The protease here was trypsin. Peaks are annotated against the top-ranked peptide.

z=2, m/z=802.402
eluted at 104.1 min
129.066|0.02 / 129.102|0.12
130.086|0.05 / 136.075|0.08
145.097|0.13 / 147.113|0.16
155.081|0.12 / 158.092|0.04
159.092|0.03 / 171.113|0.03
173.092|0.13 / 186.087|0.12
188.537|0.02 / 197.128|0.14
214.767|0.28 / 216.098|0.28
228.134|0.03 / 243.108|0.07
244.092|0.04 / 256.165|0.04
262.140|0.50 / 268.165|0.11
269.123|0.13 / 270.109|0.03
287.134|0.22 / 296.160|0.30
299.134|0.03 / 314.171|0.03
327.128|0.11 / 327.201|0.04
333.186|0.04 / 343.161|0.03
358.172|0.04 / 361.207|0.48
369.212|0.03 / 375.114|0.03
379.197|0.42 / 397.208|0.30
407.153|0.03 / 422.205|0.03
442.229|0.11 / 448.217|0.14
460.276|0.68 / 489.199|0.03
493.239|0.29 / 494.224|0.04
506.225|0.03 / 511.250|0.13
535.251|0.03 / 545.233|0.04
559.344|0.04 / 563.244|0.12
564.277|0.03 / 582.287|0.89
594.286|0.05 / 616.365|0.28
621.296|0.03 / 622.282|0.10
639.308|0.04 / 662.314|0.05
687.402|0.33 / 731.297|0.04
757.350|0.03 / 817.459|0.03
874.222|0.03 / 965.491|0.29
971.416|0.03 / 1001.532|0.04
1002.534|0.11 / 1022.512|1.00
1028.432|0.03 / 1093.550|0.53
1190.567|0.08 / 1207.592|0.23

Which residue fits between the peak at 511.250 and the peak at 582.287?
The residue matching the gap of 71.037 is alanine (A), residue mass 71.037.

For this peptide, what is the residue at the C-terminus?
Lysine, symbol K.

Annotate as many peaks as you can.
internal AG	129.066
y1-18	129.102
y1-17	130.086
immonium Y	136.075
internal AT-28	145.097
y1	147.113
internal AT-18	155.081
internal NA-28	158.092
internal AT	173.092
internal NA	186.087
a2	197.128
internal TN	216.098
internal AGV	228.134
internal NAG	243.108
internal DAG	244.092
internal GVV	256.165
y2	262.140
a3	268.165
internal ATN-18	269.123
internal ATN	287.134
b3	296.160
internal VVD	314.171
internal AGVV	327.201
internal DAGV	343.161
internal ATNA	358.172
y3	361.207
a4	369.212
b4-18	379.197
b4	397.208
internal AGYD	407.153
y4	460.276
b5-18	493.239
b5-17	494.224
b5	511.250
y5	559.344
b6-18	564.277
b6	582.287
y6	616.365
b7-18	621.296
b7-17	622.282
b7	639.308
y7	687.402
y9	965.491
b10-17	971.416
y10	1022.512
b11-17	1028.432
y11	1093.550
y12-17	1190.567
y12	1207.592

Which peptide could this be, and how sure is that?
(-17.03)-QIATNAGYDAGVVVDK
Probability: 99%
Could also be: none found

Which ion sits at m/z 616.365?
m/z 616.365 corresponds to y6, i.e. the last 6 residues (GVVVDK), charge 1+.

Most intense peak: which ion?
What appears at m/z 1022.512 is y10, namely the last 10 residues (GYDAGVVVDK), charge 1+.

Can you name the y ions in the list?
y1, y2, y3, y4, y5, y6, y7, y9, y10, y11 and y12.